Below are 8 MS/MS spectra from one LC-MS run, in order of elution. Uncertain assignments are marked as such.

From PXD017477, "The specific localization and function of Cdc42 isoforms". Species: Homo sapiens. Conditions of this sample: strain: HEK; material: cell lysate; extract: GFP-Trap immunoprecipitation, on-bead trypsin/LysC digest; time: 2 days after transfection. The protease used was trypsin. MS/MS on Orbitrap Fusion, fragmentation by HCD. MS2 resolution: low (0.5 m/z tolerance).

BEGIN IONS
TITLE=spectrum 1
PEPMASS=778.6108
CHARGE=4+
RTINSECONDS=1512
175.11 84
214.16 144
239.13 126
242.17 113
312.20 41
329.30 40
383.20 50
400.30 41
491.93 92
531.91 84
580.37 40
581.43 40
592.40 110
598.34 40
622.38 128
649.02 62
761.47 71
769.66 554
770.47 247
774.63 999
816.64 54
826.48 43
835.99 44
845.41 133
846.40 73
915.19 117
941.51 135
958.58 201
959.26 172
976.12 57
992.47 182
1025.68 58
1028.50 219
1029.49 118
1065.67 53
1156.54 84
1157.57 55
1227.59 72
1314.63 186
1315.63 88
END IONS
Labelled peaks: [(175.11, "y1"), (239.13, "b2"), (312.20, "y2"), (491.93, "y10^2"), (531.91, "b10^2"), (581.43, "b11^2"), (592.40, "y12^2"), (649.02, "y13^2"), (769.66, "b22-H2O^3"), (816.64, "y16^2"), (845.41, "y9"), (846.40, "y9 isotope"), (915.19, "y27^3"), (958.58, "y28^3"), (976.12, "y19^2"), (992.47, "y29^3"), (1025.68, "y20^2"), (1065.67, "b20^2")]
Putative IDs: {"HTMHVGR[Methyl]GGDVFGDTSFLSNHGGSSGSTHR": "35%"}
Observed mass: 3110.414 Da

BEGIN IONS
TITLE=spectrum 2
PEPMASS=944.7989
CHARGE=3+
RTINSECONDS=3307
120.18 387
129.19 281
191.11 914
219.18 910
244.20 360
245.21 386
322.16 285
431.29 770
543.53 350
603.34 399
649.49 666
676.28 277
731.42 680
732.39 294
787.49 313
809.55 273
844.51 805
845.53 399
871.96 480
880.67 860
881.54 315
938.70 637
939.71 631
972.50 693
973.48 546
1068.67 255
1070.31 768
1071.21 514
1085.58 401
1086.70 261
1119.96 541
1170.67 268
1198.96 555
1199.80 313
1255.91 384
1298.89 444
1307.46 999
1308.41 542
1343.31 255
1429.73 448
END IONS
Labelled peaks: [(120.18, "F immonium"), (129.19, "y1-H2O"), (191.11, "a2"), (219.18, "b2"), (322.16, "b3"), (431.29, "y3"), (543.53, "y9^2"), (603.34, "y5"), (676.28, "b7-NH3 or y17^3"), (731.42, "y6"), (732.39, "y6 isotope"), (844.51, "y7"), (845.53, "y7 isotope"), (880.67, "y15^2"), (938.70, "prec-H2O^3"), (972.50, "y8"), (973.48, "y8 isotope"), (1068.67, "y9-NH3"), (1070.31, "y18^2"), (1085.58, "y9"), (1086.70, "y9 isotope"), (1119.96, "y19^2"), (1198.96, "y21^2"), (1255.91, "y22^2"), (1307.46, "y23^2"), (1343.31, "b24^2")]
Putative IDs: {"FACNGTVIEHPEYGEVIQLQGDQRK via the M+1 peak": "80%", "FACN[+0.9840]GTVIEHPEYGEVIQLQGDQRK": "5%"}
Deamidation and a 13C precursor both add about 1 Da.
Observed mass: 2831.375 Da (M+1 peak)

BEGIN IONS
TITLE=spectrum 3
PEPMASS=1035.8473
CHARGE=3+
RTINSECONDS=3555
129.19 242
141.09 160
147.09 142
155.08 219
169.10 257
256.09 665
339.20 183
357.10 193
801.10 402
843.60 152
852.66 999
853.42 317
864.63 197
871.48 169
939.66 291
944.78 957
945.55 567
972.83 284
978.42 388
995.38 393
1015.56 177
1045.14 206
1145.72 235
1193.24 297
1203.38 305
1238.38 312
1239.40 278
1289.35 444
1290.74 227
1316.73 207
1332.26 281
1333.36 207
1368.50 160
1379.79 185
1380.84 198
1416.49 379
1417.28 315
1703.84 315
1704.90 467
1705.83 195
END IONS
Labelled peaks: [(129.19, "y1-H2O"), (147.09, "y1"), (155.08, "b2-H2O"), (256.09, "b3-H2O"), (852.66, "y15^2"), (944.78, "y27^3"), (995.38, "y18^2"), (1045.14, "y19^2"), (1203.38, "y22^2"), (1238.38, "y23^2"), (1289.35, "y24^2"), (1290.74, "y11"), (1368.50, "y26^2"), (1416.49, "y27^2"), (1704.90, "y15"), (1705.83, "y15 isotope")]
Putative IDs: {"ATTPASTANSDVATIPTDTPLKEEN[Deamidated]EGFVK": "45%", "ATTPASTANSDVATIPTDTPLKEENEGFVK via the M+1 peak": "30%"}
Deamidation and a 13C precursor both add about 1 Da.
Observed mass: 3104.520 Da

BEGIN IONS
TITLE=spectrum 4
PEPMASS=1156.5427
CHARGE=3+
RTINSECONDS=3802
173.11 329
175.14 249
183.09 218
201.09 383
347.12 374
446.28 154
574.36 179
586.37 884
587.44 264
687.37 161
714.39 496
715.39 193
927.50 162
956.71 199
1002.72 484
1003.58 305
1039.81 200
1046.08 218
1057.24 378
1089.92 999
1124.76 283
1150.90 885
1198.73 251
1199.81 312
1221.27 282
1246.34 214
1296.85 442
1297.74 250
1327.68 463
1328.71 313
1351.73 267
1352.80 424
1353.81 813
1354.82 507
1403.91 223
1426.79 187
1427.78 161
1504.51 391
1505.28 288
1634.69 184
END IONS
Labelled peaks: [(173.11, "a2"), (175.14, "y1"), (183.09, "b2-H2O"), (201.09, "b2"), (927.50, "y7"), (1002.72, "y16^2"), (1089.92, "y27^3"), (1124.76, "y18^2"), (1150.90, "prec-H2O^3"), (1246.34, "y20^2 or y10-H2O"), (1296.85, "y21^2"), (1353.81, "y22^2"), (1403.91, "y23^2"), (1504.51, "y25^2"), (1634.69, "y27^2")]
Putative IDs: {"SIMQSNTLTKDEDVQRDLEHSLQ[Deamidated]MEAYER": "35%", "SIMQSNTLTKDEDVQ[Deamidated]RDLEHSLQMEAYER": "15%", "SIMQSN[Deamidated]TLTKDEDVQRDLEHSLQMEAYER": "10%", "SIMQ[Deamidated]SNTLTKDEDVQRDLEHSLQMEAYER": "10%"}
These differ only in where the modification sits.
Observed mass: 3466.606 Da

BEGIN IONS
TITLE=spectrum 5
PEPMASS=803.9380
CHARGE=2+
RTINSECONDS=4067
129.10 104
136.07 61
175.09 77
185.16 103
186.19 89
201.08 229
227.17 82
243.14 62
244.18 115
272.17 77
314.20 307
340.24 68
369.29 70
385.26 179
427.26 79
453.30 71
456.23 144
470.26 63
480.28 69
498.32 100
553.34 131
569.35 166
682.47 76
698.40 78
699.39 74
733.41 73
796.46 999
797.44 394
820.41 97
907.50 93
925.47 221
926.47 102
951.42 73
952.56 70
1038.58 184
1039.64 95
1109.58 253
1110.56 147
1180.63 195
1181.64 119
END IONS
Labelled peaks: [(129.10, "y1-H2O"), (201.08, "b2"), (227.17, "y2-NH3"), (244.18, "y2"), (314.20, "b3"), (427.26, "b4"), (456.23, "y4-NH3"), (470.26, "a5"), (480.28, "b5-H2O"), (498.32, "b5"), (569.35, "b6"), (682.47, "b7"), (699.39, "y6"), (796.46, "y7"), (797.44, "y7 isotope"), (907.50, "y8-H2O"), (925.47, "y8"), (926.47, "y8 isotope"), (1038.58, "y9"), (1039.64, "y9 isotope"), (1109.58, "y10"), (1110.56, "y10 isotope"), (1180.63, "y11"), (1181.64, "y11 isotope")]
Putative IDs: {"EAILAALEPPETQPK": "99%"}
Error: +0.0 ppm
Cleavages seen: 9 of 14
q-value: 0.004
Taxon: Homo sapiens
Observed mass: 1605.861 Da

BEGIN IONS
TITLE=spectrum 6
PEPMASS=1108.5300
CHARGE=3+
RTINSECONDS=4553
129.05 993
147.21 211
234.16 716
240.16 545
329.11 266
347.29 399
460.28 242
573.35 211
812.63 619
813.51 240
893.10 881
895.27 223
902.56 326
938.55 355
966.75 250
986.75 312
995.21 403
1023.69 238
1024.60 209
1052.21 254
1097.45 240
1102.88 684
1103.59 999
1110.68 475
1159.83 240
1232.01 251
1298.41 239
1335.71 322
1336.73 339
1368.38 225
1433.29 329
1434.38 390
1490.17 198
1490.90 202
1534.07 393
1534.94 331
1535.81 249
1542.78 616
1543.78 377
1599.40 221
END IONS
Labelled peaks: no assignments
Putative IDs: no reliable match
Observed mass: 3322.568 Da

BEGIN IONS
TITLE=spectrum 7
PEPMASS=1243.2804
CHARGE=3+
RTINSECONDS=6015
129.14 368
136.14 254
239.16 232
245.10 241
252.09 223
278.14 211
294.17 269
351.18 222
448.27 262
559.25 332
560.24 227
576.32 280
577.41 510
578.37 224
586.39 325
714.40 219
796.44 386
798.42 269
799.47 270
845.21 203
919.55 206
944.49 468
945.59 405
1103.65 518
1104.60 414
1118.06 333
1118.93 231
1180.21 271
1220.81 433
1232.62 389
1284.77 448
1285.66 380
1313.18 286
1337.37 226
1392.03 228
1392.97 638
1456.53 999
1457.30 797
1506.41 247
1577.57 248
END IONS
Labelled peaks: [(129.14, "y1-H2O"), (136.14, "Y immonium"), (294.17, "y2"), (559.25, "y4-H2O or b5-NH3"), (576.32, "b5"), (577.41, "y4"), (578.37, "y4 isotope"), (919.55, "y7"), (944.49, "b9"), (1103.65, "y9"), (1104.60, "y9 isotope"), (1220.81, "y21^2"), (1232.62, "y10"), (1392.03, "y24^2")]
Putative IDs: {"KIGYNPATVPFVPISGWHGDNMLEPSPNMPWFK via the M+1 peak": "75%", "KIGYNPATVPFVPISGWHGDN[Deamidated]MLEPSPNMPWFK": "10%"}
Deamidation and a 13C precursor both add about 1 Da.
Taxon: Homo sapiens
Observed mass: 3726.819 Da (M+1 peak)

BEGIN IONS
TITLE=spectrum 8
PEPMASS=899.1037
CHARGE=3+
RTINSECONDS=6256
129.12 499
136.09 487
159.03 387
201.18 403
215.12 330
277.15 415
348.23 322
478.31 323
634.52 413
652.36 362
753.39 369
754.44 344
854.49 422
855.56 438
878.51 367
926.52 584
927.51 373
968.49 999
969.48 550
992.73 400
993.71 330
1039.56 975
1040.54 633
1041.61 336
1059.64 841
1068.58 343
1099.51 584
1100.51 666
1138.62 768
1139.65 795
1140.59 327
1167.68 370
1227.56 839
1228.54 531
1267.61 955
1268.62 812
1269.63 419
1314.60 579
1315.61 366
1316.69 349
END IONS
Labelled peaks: [(129.12, "y1-H2O"), (277.15, "b2"), (348.23, "b3"), (478.31, "y4"), (634.52, "b12^2"), (652.36, "y6"), (753.39, "y7"), (854.49, "y8"), (926.52, "b9"), (927.51, "b9 isotope"), (968.49, "y9"), (969.48, "y9 isotope"), (1039.56, "b10"), (1040.54, "b10 isotope"), (1099.51, "y10"), (1138.62, "b11"), (1227.56, "y12"), (1228.54, "y12 isotope"), (1267.61, "b12"), (1268.62, "b12 isotope"), (1314.60, "y13"), (1315.61, "y13 isotope")]
Putative IDs: {"FEALAAHDALVELSGAMNTTACSLMK via the M+1 peak": "90%"}
Taxon: Homo sapiens
Observed mass: 2694.289 Da (M+1 peak)